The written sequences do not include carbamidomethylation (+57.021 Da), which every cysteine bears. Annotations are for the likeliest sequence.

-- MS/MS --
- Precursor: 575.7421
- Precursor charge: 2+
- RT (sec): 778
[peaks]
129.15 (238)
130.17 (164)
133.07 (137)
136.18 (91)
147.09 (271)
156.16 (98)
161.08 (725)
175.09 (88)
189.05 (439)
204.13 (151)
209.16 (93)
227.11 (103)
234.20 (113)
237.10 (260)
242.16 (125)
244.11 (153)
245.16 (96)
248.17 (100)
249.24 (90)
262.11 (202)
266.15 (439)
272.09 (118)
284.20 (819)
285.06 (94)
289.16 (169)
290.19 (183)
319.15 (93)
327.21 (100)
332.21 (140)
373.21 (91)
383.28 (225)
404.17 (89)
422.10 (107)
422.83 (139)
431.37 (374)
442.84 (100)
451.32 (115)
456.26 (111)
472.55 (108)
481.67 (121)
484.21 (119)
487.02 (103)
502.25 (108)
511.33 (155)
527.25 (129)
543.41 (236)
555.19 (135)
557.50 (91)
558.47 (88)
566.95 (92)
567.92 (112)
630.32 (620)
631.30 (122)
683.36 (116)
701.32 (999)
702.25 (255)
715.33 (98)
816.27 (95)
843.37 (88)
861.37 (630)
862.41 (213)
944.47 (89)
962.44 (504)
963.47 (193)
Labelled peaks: 147.09: y1 +K | 284.20: y2 +H | 383.28: y3 +V | 543.41: y4 +C | 630.32: y5 +S | 701.32: y6 +A | 861.37: y7 +C | 431.37: y7++ | 962.44: y8 +T | 189.05: b2 +GM | 290.19: b3 +T | 129.15: y1-H2O | 266.15: y2-H2O | 683.36: y6-H2O | 843.37: y7-H2O | 944.47: y8-H2O | 272.09: b3-H2O | 161.08: a2 | 262.11: a3 | 566.95: precursor-H2O++ | 631.30: y5 isotope | 702.25: y6 isotope | 862.41: y7 isotope | 963.47: y8 isotope
Call: GMTCASCVHK [0.99]
PTMs: only the fixed ones | Molecular formula: C44H75N15O15S3 | Theoretical neutral mass: 1149.4729 Da | Cleavages seen: 8 of 9 | Protein's organism: Homo sapiens | Measured neutral mass: 1149.470 Da | Order taken from the database: G1-M2

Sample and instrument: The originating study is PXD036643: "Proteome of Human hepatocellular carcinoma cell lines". Species of origin: Homo sapiens. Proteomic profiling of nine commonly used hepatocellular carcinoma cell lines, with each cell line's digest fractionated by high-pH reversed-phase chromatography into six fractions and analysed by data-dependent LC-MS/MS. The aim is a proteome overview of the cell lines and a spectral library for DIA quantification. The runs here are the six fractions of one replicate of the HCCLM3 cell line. The proteins were cleaved with trypsin. The instrument was Q Exactive HF, and the fragmentation method was HCD. Fragment masses are of low resolution, good to about 0.5 m/z.